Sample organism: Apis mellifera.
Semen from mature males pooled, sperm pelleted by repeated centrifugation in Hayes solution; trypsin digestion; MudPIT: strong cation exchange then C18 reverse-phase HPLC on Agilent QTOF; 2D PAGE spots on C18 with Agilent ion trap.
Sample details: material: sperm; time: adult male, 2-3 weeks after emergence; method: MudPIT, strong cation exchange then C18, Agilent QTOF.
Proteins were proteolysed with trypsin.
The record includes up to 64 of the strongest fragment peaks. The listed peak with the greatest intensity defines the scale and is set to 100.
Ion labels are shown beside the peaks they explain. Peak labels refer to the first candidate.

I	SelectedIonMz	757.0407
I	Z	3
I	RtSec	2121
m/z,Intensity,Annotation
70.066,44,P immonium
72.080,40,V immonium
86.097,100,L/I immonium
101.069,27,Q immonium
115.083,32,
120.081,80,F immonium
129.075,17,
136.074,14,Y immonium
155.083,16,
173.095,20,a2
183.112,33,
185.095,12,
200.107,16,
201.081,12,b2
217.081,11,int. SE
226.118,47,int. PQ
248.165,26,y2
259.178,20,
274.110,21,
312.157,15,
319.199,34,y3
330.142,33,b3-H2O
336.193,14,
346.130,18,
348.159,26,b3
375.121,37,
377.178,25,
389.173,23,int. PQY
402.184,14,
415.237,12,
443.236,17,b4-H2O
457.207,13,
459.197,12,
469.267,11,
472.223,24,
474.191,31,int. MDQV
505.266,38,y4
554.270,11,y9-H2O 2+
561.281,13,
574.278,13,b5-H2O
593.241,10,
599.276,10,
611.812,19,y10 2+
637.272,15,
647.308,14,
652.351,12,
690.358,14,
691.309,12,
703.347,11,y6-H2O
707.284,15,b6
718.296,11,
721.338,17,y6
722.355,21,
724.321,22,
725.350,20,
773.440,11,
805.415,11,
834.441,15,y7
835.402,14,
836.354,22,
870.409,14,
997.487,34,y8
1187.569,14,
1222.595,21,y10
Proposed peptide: EAFIMDQVLPQYLSEWATK (99%)
Mods: none
Elemental formula: C105H157N23O31S
Backbone bonds with an ion: 10 of 18
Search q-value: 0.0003
From protein: Apoptosis-inducing factor 1, mitochondrial (LOC412212, A0A7M7GQU6)
Position in protein: 378-396
Observed mass: 2268.100 Da